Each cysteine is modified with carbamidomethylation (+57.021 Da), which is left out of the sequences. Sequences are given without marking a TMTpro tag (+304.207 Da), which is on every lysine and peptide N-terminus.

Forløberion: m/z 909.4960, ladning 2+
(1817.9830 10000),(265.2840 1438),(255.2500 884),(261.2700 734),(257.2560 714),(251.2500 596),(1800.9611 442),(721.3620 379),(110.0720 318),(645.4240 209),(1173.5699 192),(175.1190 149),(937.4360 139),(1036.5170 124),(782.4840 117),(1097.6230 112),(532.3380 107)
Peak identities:
  1817.9830 precursor
  721.3620 y7
  110.0720 H immonium
  645.4240 b3
  1173.5699 y11
  175.1190 y1
  937.4360 y9
  1036.5170 y10
  782.4840 b4
  1097.6230 b7
  532.3380 b2
Top hit: NLLHVTDTGVGMTR (confidence 0.90)
Elemental formula: C71[13C]7H133N21[15N]2O24S
Calculated mass: 1816.9790 Da
Precursor mass error: -0.9 ppm
Explained intensity: 71%
Source protein: Endoplasmin (Hsp90b1, G3HQM6)
Protein's organism: Cricetulus griseus
Neutral mass: 1816.977 Da

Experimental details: The sample material stems from Cricetulus griseus. Sample conditions: run type: fraction series; strain: CHO-K1 GS; material: cells; extract: tryptic peptides, high pH reversed-phase fraction; fraction: fraction 3. Digestion: trypsin. The measurements were made on timsTOF Pro.